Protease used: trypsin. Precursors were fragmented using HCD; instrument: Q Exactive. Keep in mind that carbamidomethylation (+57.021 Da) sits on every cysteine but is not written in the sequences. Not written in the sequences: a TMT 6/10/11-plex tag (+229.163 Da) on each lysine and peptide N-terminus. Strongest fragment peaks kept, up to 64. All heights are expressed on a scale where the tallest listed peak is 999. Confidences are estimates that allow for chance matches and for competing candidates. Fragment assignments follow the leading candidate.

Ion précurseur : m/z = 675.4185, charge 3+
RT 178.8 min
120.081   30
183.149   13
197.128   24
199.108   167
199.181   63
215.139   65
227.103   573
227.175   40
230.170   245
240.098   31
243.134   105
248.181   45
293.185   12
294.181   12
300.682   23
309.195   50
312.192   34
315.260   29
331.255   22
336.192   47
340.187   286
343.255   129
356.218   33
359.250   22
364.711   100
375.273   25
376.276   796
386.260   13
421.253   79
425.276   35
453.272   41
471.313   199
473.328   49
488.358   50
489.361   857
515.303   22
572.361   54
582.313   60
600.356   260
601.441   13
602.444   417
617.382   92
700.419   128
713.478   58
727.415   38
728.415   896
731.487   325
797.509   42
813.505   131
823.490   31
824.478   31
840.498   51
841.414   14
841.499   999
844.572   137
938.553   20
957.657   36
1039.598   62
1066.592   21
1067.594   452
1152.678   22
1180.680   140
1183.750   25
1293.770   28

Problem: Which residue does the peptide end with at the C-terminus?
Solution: K, that is, lysine.

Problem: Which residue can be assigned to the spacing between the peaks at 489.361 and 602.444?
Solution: The step is 113.083; leucine or isoleucine (L/I) has residue mass 113.084 and matches it.

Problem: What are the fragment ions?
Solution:
376.276  y1 +K
489.361  y2 +I
602.444  y3 +I
731.487  y4 +E
844.572  y5 +L
957.657  y6 +L
1183.750  y8 +PE
343.255  b1 +L
471.313  b2 +Q
600.356  b3 +E
728.415  b4 +Q
841.499  b5 +L
938.553  b6 +P
1067.594  b7 +E
1180.680  b8 +L
1293.770  b9 +L
359.250  y1-NH3
713.478  y4-H2O
823.490  b5-H2O
824.478  b5-NH3
315.260  a1
572.361  a3
700.419  a4
813.505  a5
1039.598  a7
1152.678  a8
199.108  internal PE-CO
199.181  internal LL-CO
215.139  internal EL-CO
227.103  internal PE
227.175  internal LL
243.134  internal EL
340.187  internal LPE
356.218  internal ELL
453.272  internal LPEL
582.313  internal PELLE
230.170  intact tag

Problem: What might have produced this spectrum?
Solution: LQEQLPELLEIIK
Certainty: almost certain

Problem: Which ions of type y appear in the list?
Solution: y1, y2, y3, y4, y5, y6 and y8.

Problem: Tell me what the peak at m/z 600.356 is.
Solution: That's b3 at m/z 600.356, in other words the first 3 residues (LQE), charge 1+.

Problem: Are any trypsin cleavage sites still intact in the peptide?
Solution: No missed cleavages.